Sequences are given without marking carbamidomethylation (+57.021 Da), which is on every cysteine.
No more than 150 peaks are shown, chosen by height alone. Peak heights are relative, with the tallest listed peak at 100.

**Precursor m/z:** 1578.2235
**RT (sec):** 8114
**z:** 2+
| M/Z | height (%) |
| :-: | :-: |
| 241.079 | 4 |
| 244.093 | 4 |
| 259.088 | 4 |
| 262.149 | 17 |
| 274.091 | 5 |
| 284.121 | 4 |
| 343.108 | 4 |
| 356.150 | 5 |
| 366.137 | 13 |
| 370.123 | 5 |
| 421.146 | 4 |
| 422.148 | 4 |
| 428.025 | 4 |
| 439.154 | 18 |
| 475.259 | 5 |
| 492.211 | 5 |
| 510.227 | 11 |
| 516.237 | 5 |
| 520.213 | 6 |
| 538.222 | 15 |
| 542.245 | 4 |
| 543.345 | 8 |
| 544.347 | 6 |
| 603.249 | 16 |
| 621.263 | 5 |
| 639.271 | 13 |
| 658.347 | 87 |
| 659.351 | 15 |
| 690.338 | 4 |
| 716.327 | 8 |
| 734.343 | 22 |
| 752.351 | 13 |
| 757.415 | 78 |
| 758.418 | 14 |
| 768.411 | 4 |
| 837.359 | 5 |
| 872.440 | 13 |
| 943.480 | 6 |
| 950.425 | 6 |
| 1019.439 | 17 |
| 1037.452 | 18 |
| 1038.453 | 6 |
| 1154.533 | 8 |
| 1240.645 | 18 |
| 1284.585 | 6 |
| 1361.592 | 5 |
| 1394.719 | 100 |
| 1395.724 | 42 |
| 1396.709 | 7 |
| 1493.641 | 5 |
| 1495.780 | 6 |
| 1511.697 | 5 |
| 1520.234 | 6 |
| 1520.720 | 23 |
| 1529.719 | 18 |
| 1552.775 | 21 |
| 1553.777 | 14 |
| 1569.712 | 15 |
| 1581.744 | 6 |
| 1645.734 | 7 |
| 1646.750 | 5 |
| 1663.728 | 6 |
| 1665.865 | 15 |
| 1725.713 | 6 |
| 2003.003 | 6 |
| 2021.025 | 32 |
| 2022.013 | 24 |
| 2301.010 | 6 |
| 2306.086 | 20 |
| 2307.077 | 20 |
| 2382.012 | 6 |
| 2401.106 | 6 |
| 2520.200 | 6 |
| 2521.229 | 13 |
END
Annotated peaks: 241.079 is EE-H2O internal; 259.088 is EE internal; 262.149 is y2; 421.146 is b4-H2O; 439.154 is b4; 510.227 is a5; 520.213 is b5-H2O; 538.222 is b5; 621.263 is b6-H3PO4; 658.347 is y6; 659.351 is y6 M+1; 734.343 is b7-H3PO4; 757.415 is y7; 758.418 is y7 M+1; 872.440 is y8; 943.480 is y9; 1037.452 is b10-H3PO4; 1038.453 is b10-H3PO4 M+1; 1240.645 is y12; 1394.719 is y14; 1395.724 is y14 M+1; 1552.775 is y16; 1553.777 is y16 M+1; 1569.712 is parent-NH3²⁺; 1663.728 is b16-H3PO4; 1665.865 is y17; 2003.003 is y20-H2O; 2306.086 is y23-H2O; 2307.077 is y23-H2O M+1
Putative peptide: EN(+0.98)GHVT(+79.97)ISESPEELGTPGPSLADVPGLESR [90%]
Chemical formula: C130H208N35O54P
Monoisotopic mass: 3154.4343 Da
Cleavages seen: 11 of 29
Residues whose order the peaks leave open: E1-H4, T6-E13, G15-T16, P17-G18, P19-L21, P25-E28, S29-R30

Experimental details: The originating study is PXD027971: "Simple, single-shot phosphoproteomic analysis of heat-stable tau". The study's record names Macaca mulatta and Rattus norvegicus. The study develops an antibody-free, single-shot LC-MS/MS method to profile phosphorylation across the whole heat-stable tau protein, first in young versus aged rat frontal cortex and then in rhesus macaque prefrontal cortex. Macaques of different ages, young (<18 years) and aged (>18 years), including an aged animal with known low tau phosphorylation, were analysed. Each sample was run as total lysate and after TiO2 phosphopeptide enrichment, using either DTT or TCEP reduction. Sample details: material: dorsolateral prefrontal cortex; time: 28.6 years of age; age group: aged; extract: heat-stable fraction, TiO2 phosphopeptide enrichment. Proteolysis: trypsin. For these measurements the instrument was Q Exactive.